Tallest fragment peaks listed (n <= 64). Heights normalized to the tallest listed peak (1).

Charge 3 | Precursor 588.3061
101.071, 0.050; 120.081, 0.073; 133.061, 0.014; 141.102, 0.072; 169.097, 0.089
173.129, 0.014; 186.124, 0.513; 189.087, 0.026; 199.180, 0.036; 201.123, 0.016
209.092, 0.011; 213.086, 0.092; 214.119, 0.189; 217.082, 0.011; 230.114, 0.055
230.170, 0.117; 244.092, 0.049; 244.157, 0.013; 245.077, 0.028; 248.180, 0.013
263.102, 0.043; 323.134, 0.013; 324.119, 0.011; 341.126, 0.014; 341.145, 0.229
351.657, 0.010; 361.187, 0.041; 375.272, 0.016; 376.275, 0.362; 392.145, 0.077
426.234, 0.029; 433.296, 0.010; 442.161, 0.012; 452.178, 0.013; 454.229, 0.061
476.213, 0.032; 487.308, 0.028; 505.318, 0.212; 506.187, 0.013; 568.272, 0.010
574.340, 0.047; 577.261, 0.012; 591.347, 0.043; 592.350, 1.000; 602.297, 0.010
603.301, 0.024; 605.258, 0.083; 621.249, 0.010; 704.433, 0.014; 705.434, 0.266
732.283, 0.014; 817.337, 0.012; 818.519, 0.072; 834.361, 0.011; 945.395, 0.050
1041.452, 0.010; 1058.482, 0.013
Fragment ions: 376.275: y1, 505.318: y2, 592.350: y3, 705.434: y4, 818.519: y5, 214.119: b2, 361.187: b3, 476.213: b4, 605.258: b5, 817.337: b7, 945.395: b8, 1058.482: b9, 487.308: y2-H2O, 244.157: y2-H2O²⁺, 574.340: y3-H2O, 1041.452: b9-NH3, 186.124: a2, 577.261: a5, 173.129: int(IS-CO), 189.087: int(SE-CO), 201.123: int(IS), 213.086: int(PD), 217.082: int(SE), 244.092: int(DQ), 245.077: int(DE), 263.102: int(FD), 341.145: int(PDQ), 392.145: int(FDE), 454.229: int(PDQL), 101.071: imm. Q, 120.081: imm. F, 230.170: whole tag
Ranked matches: {"NVFDEPDQLISEK(+229.16)": "almost certain"}
Molecular formula: C75[13C]4H124N17[15N]O27
Precursor error: -1.3 ppm
Cleavages seen: 10 of 12
Protein: Triosephosphate isomerase (E2IQA7)
Precursor neutral mass: 1761.896 Da

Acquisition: The sample analysed here came from Eriocheir sinensis. Recorded for this sample: material: androgenic gland. Peptides were produced with trypsin as the protease. MS instrument: Q Exactive HF | fragmentation: HCD.